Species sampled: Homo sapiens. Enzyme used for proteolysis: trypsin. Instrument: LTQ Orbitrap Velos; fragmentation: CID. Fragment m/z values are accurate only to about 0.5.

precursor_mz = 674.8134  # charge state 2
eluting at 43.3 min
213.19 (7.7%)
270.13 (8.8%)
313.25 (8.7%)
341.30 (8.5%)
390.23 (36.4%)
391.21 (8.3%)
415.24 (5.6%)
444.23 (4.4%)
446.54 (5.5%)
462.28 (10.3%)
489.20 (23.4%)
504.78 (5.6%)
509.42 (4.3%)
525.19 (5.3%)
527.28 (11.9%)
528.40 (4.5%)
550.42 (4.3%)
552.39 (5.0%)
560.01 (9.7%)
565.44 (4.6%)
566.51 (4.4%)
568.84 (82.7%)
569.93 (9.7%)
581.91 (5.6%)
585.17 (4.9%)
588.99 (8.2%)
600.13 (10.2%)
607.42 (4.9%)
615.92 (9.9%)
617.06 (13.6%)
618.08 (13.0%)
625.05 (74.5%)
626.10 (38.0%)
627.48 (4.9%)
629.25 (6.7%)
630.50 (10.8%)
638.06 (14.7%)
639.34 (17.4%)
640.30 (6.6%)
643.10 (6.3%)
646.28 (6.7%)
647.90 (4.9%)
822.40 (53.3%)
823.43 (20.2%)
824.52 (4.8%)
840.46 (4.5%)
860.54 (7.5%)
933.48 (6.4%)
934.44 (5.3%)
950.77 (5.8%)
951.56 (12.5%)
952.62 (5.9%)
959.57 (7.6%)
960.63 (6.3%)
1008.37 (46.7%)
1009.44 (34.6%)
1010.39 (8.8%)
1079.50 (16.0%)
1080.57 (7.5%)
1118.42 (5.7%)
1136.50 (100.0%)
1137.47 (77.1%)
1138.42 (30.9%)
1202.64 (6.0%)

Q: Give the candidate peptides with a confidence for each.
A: VIGAGEFGEVY[+79.9663]K - confident, 99%

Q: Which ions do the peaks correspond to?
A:
y2+: 390.23
y3+: 489.20
y6+: 822.40
y7+: 951.56
y8+: 1008.37
y8++: 504.78
y9+: 1079.50
y10+: 1136.50
y10++: 568.84
b2+: 213.19
b3+: 270.13
b4+: 341.30
b6+: 527.28
b9+: 860.54
b10+: 959.57
b11+: 1202.64
y7-H2O+: 933.48
y10-H2O+: 1118.42
b6-H2O+: 509.42
a4+: 313.25
y2+ iso1: 391.21
b6+ iso1: 528.40
y6+ iso1: 823.43
y7+ iso1: 952.62
y8+ iso1: 1009.44
y9+ iso1: 1080.57
y10+ iso1: 1137.47

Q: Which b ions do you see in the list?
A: b2, b3, b4, b6, b9, b10 and b11.

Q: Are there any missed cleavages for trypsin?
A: None.